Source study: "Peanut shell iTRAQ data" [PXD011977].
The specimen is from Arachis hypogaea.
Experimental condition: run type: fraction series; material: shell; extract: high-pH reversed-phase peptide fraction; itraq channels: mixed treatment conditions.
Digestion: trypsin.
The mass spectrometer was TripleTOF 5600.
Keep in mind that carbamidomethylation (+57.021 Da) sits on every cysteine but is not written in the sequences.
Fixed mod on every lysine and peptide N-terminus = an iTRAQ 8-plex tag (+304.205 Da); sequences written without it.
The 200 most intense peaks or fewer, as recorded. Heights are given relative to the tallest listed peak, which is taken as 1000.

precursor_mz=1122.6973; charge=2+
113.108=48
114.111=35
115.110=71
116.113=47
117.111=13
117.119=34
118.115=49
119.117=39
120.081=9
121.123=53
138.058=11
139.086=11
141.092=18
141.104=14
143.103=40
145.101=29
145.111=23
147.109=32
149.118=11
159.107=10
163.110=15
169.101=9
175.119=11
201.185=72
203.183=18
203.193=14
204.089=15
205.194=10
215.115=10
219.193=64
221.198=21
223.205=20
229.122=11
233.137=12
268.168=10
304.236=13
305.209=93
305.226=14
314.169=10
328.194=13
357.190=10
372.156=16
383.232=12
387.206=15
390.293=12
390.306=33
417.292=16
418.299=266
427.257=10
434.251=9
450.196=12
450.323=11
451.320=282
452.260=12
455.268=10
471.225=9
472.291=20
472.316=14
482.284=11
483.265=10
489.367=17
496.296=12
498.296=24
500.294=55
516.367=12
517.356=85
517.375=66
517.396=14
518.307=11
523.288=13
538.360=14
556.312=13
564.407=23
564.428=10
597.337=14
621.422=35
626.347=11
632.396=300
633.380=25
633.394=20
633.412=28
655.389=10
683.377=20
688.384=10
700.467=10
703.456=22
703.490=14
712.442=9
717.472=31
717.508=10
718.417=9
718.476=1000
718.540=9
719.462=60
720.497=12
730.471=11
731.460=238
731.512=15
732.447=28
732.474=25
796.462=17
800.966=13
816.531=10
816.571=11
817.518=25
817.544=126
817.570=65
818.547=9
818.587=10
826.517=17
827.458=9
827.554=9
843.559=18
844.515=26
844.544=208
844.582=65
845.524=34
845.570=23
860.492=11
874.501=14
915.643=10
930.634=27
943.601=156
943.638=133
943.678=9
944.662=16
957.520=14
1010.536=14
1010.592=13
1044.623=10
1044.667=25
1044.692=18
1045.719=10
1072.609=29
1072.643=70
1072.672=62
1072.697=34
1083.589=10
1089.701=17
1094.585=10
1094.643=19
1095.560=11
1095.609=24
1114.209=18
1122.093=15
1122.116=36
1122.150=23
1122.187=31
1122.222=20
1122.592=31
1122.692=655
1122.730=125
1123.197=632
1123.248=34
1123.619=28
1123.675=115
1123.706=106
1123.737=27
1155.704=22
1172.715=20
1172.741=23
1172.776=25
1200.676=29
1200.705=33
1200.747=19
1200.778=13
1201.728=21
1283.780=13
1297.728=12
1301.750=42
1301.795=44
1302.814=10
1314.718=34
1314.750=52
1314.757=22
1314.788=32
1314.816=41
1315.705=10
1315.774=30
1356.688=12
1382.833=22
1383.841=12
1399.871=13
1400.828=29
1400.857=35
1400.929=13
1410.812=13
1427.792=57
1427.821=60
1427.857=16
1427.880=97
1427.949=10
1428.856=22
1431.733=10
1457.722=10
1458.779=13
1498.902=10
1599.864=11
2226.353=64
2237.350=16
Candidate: IVDVLVEQNIVPGIK, 0.99
Modifications: only the fixed ones; Calculated monoisotopic mass: 2243.3714 Da; Error: +3.8 ppm; Cleavages seen: 14 of 14; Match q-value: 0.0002; Neutral mass: 2243.380 Da
Labelled peaks:
| m/z | ion |
|---|---|
| 113.108 | reporter |
| 114.111 | reporter |
| 115.110 | reporter |
| 116.113 | reporter |
| 117.111 | reporter |
| 117.119 | reporter |
| 118.115 | reporter |
| 119.117 | reporter |
| 121.123 | reporter |
| 268.168 | internal PGI |
| 314.169 | internal VDV |
| 390.306 | a(1) |
| 418.299 | b(1) |
| 427.257 | internal VDVL |
| 451.320 | y(1) |
| 489.367 | a(2) |
| 517.356 | b(2) |
| 564.407 | y(2) |
| 621.422 | y(3) |
| 632.396 | b(3) |
| 633.394 | b(3) M+1 |
| 700.467 | y(4)-H2O |
| 718.476 | y(4) |
| 731.460 | b(4) |
| 817.544 | y(5) |
| 818.547 | y(5) M+1 |
| 844.544 | b(5) |
| 930.634 | y(6) |
| 943.601 | b(6) |
| 1044.667 | y(7) |
| 1072.643 | b(7) |
| 1122.692 | precursor^2+ |
| 1123.197 | precursor^2+ M+1 |
| 1155.704 | y(8)-NH3 |
| 1172.715 | a(8) |
| 1172.741 | y(8) |
| 1200.705 | b(8) |
| 1283.780 | y(9)-H2O |
| 1297.728 | b(9)-NH3 |
| 1301.795 | y(9) |
| 1314.757 | b(9) |
| 1382.833 | y(10)-H2O |
| 1383.841 | y(10)-H2O M+1 |
| 1400.828 | y(10) |
| 1410.812 | b(10)-NH3 |
| 1427.857 | b(10) |
| 1428.856 | b(10) M+1 |